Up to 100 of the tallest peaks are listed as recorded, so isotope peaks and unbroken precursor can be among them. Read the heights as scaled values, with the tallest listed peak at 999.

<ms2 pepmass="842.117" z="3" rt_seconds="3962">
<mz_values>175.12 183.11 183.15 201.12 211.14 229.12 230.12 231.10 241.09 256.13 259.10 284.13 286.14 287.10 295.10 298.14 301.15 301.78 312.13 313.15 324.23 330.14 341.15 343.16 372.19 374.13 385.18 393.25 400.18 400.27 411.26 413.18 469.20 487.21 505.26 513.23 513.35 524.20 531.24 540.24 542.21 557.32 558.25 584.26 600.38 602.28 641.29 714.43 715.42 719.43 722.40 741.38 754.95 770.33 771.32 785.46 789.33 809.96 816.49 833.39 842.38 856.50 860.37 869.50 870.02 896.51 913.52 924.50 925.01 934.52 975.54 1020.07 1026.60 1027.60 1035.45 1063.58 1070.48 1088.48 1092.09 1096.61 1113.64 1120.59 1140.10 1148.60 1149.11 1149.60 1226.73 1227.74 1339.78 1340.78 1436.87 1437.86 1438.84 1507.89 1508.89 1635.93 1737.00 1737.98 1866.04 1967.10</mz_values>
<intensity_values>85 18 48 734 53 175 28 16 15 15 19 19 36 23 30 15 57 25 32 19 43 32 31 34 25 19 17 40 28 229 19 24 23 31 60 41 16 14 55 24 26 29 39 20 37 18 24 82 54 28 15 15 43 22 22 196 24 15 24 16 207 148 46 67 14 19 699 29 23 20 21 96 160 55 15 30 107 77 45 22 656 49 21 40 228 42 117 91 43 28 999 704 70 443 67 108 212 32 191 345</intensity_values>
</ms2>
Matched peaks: y1 at 175.12 | internal PL-28 at 183.15 | a2 at 201.12 | internal PL at 211.14 | b2 at 229.12 | internal TQ at 230.12 | internal TE at 231.10 | internal GGGS at 259.10 | b3 at 286.14 | internal TQA at 301.15 | internal PLL at 324.23 | b4 at 343.16 | a5 at 372.19 | b5 at 400.18 | y3 at 400.27 | internal PLLS at 411.26 | b6-18 at 469.20 | b6 at 487.21 | y4 at 513.35 | b7-18 at 540.24 | y11^2 at 557.32 | b7 at 558.25 | y5 at 600.38 | b8-18 at 641.29 | y6 at 714.43 | b9-18 at 770.33 | y7 at 785.46 | y16-17^2 at 809.96 | y8 at 856.50 | y9-17 at 896.51 | y9 at 913.52 | y18-17^2 at 925.01 | y19-17^2 at 975.54 | y10 at 1026.60 | b12-18 at 1070.48 | b12 at 1088.48 | y11-17 at 1096.61 | y11 at 1113.64 | y24-17^2 at 1140.10 | y24^2 at 1148.60 | y12 at 1226.73 | y12+i at 1227.74 | y14 at 1436.87 | y14+i at 1437.86 | y15 at 1507.89 | y15+i at 1508.89 | y16 at 1635.93 | y17 at 1737.00 | y18 at 1866.04 | y19 at 1967.10
ID: DIGGGSATETQAPLLSLGAANSLPKR
Reliability: 99%
Mods: none; Elemental formula: C107H182N32O38; Theoretical neutral mass: 2523.3293 Da; Intensity explained: 79%; Bond coverage: 22 of 25; Observed mass: 2523.329 Da; Order not fixed by the main ion series: D1-I2, P13-L14, P24-K25

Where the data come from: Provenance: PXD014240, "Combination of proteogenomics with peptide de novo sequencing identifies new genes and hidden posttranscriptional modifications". Sample source (organism): Sordaria macrospora. The sample: strain: R19027 (wild type); genotype: wild type; genome: PRJNA391581; material: mycelium; time: 7 days; medium: BMM liquid medium; method: trypsin digestion, pH 8. Cleavage enzyme: trypsin.